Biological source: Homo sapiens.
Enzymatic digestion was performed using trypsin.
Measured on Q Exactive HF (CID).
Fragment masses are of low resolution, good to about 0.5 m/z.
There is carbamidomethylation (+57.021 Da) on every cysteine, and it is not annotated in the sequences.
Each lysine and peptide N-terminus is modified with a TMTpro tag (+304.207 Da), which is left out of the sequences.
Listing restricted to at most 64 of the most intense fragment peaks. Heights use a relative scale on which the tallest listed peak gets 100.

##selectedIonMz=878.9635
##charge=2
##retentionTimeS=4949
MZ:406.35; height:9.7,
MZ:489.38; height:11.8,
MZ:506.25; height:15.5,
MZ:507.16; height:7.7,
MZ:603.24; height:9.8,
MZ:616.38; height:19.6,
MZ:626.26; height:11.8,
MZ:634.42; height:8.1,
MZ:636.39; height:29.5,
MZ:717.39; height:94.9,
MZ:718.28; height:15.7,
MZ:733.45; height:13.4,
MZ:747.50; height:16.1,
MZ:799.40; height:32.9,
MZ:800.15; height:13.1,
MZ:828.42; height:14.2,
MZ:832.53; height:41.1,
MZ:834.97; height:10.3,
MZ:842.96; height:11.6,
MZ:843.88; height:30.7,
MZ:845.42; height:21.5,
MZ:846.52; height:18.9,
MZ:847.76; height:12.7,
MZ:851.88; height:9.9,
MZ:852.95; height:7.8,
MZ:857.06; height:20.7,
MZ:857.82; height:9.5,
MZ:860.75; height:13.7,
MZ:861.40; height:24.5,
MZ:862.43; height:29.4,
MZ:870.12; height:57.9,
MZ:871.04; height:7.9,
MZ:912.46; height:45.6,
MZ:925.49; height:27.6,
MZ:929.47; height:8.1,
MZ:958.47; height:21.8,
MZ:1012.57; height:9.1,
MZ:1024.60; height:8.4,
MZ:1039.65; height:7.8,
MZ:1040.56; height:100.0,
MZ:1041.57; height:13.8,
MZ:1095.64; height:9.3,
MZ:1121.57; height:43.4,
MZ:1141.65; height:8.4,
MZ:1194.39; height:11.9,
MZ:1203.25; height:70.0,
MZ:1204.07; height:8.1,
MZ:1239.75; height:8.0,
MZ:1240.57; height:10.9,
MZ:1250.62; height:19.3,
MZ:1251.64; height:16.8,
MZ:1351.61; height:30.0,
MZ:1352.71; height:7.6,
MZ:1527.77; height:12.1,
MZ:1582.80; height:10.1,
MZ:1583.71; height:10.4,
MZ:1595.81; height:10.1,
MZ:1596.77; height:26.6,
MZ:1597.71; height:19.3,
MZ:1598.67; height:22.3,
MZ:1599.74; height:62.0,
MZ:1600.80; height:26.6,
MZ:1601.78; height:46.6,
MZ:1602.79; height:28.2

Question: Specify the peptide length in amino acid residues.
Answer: A total of 12 residues.

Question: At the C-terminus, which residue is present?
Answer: The residue is arginine (R).

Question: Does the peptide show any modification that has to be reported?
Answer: No, none to report.

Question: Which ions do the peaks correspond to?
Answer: 406.35 -> b1+ | 489.38 -> b2-H2O+ | 506.25 -> y4+ | 603.24 -> y5-NH3+ | 636.39 -> b3+ | 717.39 -> y6+ | 718.28 -> y6+ M+1 | 799.40 -> b4+ | 828.42 -> y7-NH3+ | 845.42 -> y7+ | 870.12 -> p-H2O++ | 912.46 -> b5+ | 958.47 -> y8+ | 1012.57 -> a6+ | 1040.56 -> b6+ | 1041.57 -> b6+ M+1 | 1121.57 -> y9+ | 1250.62 -> y10+ | 1351.61 -> y11+ | 1352.71 -> y11+ M+1 | 1582.80 -> b11+ | 1583.71 -> b11+ M+1

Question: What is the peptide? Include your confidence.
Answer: TTEYLQPNPAYR (secure, 99%)

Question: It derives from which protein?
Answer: Endophilin-A3 (SH3GL3, Q99963), residues 54 to 65.

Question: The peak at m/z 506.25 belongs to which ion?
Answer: m/z 506.25 represents y4+, namely the last 4 residues (PAYR), charge 1+.